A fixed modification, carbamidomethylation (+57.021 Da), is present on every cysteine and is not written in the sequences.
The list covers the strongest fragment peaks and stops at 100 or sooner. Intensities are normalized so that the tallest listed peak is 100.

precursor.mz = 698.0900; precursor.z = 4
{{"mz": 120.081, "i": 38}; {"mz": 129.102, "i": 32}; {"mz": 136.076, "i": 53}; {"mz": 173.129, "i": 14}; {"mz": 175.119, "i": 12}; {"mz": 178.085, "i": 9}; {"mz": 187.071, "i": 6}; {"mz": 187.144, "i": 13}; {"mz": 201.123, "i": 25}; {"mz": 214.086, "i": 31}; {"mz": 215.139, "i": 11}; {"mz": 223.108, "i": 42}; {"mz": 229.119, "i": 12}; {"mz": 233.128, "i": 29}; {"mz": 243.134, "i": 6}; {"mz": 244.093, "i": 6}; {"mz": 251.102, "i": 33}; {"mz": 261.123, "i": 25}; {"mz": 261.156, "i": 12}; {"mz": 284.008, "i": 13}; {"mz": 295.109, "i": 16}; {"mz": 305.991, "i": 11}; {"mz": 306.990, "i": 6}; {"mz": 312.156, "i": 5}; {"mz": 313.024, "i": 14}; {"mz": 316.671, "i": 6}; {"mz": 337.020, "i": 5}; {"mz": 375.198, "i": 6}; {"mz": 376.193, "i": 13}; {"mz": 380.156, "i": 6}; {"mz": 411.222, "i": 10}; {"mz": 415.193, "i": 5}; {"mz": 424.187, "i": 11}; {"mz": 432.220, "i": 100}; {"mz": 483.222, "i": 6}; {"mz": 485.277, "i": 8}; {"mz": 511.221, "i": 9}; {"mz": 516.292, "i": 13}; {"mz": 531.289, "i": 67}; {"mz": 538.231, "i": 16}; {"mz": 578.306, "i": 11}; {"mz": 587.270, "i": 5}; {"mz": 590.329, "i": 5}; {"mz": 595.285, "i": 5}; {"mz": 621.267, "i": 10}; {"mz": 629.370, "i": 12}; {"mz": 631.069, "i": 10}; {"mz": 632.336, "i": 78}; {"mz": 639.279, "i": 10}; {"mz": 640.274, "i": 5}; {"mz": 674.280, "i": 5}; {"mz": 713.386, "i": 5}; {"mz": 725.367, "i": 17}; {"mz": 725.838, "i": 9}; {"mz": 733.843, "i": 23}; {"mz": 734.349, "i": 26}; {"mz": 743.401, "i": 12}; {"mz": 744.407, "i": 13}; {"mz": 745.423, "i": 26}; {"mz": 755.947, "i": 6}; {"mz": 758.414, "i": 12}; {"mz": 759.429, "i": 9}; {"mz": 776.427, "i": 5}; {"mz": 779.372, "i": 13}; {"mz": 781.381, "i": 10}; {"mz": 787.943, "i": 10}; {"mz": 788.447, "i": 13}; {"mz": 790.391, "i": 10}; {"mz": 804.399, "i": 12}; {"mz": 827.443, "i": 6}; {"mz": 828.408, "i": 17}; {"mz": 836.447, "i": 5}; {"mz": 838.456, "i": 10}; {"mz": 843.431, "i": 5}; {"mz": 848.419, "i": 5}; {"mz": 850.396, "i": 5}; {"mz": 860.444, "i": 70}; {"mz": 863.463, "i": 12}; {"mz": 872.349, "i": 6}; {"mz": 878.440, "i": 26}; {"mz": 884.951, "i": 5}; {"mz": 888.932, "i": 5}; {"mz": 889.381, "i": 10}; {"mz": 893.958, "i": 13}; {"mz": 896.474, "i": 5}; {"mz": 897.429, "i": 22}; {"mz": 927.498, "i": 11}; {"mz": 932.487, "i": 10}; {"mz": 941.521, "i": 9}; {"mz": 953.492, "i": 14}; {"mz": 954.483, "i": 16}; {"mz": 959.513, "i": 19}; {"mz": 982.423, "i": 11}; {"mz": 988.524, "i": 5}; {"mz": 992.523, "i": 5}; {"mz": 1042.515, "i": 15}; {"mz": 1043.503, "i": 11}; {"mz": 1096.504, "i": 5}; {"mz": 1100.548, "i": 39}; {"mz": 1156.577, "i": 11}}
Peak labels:
ion	m/z
y1-H2O	129.102
Imm-Y	136.076
a2	223.108
b2	251.102
y2	261.156
y6++	316.671
y3	375.198
y4-NH3	415.193
internal-PYY	424.187
y4	432.220
a4	483.222
b4	511.221
y5	531.289
y6	632.336
b5	674.280
y13-H2O++	713.386
y7	745.423
y15-H2O++	827.443
y15++	836.447
y8	860.444
b7-H2O	872.349
y16-H2O++	884.951
y16++	893.958
y9	959.513
y18-NH3++	992.523
Likeliest peptide: YSPYYN[+0.9840]TIDDLKDQIVDLTVGNNK
Confidence in the match: 0.80
Runners-up: YSPYYNTIDDLKDQIVDLTVGNNK as its M+1 isotope 0.20
From protein: Keratin, type I cytoskeletal 9 (KRT9, P35527)
Protein positions: 201-224
Neutral mass: 2788.331 Da

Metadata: Sample species: Homo sapiens. How were the ions fragmented? By HCD.